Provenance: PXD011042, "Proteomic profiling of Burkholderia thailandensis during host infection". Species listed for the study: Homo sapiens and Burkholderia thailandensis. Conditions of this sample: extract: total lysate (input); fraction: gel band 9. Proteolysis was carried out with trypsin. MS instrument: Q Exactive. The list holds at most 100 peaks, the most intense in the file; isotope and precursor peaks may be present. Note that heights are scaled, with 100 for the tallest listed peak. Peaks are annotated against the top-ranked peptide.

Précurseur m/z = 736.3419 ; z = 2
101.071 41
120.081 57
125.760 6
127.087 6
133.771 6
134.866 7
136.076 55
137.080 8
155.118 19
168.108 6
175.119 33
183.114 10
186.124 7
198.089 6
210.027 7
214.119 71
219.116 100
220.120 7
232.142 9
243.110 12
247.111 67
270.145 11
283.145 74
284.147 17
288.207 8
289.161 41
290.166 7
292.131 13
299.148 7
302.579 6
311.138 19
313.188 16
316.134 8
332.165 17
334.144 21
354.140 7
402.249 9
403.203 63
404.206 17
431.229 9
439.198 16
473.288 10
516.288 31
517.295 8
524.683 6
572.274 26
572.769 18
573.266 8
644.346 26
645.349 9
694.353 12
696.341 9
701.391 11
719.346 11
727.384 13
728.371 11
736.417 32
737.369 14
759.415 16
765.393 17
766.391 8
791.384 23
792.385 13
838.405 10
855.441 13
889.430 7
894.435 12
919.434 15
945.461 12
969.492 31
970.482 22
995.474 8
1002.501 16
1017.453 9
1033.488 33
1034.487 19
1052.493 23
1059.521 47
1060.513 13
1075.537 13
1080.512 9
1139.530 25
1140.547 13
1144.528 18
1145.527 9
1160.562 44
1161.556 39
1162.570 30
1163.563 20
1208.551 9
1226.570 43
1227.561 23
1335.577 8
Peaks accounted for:
- y1, 175.119
- y2, 232.142
- y3, 289.161
- y4, 403.203
- y5, 516.288
- y6, 644.346
- y7, 791.384
- y8, 919.434
- y9, 1033.488
- b2, 311.138
- b3, 439.198
- y7-CH4SO, 727.384
- y8-CH4SO, 855.441
- y10-NH3, 1144.528
- a2, 283.145
- Q immonium, 101.071
- F immonium, 120.081
- Y immonium, 136.076
- Y immonium 13C, 137.080
- a2 13C, 284.147
- y3 13C, 290.166
- y4 13C, 404.206
- y5 13C, 517.295
- y6 13C, 645.349
- y7 13C, 792.385
- y9 13C, 1034.487
- y10-NH3 13C, 1145.527
Proposed sequence: FYQNQM[+15.9949]QINGGR, probability 99%
PTMs: oxidation on M6
Elemental formula: C62H94N20O20S
Calculated mass: 1470.6674 Da
Error: +1.3 ppm
Intensity explained: 37%
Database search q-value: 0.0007